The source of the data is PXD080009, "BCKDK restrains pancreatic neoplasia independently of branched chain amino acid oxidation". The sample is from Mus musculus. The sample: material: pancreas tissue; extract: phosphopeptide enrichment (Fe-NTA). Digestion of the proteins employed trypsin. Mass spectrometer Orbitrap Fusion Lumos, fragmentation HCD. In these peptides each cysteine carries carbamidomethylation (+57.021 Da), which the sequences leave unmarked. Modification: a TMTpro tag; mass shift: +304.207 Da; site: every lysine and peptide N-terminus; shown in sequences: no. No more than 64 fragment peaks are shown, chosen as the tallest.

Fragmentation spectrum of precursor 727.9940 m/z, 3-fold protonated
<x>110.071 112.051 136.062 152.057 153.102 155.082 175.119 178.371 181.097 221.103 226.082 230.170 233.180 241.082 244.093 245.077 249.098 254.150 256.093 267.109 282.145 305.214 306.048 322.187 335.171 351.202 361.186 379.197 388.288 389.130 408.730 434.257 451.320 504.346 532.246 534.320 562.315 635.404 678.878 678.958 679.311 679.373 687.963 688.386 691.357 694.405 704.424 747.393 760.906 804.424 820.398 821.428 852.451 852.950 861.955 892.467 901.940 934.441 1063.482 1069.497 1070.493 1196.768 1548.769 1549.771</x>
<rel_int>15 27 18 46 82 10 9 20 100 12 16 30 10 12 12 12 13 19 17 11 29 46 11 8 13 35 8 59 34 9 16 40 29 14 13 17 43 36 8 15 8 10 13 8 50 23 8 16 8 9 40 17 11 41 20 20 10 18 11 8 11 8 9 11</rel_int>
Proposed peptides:
1. EQEENEEAKS(+79.97)GED | 99%
Theoretical neutral mass: 2180.9608 Da | Matched intensity: 24% | Backbone bonds with an ion: 6 of 12 | Protein: Gamma-synuclein (Sncg, Q9Z0F7) | Position in protein: 111-123 | Species: Mus musculus
Ions assigned: 434.257 b1; 562.315 b2; 691.357 b3; 820.398 b4; 934.441 b5; 1063.482 b6; 245.077 y2-18; 389.130 y4-98; 821.428 y5-98; 892.467 y6-98; 534.320 a2; 305.214 tag ion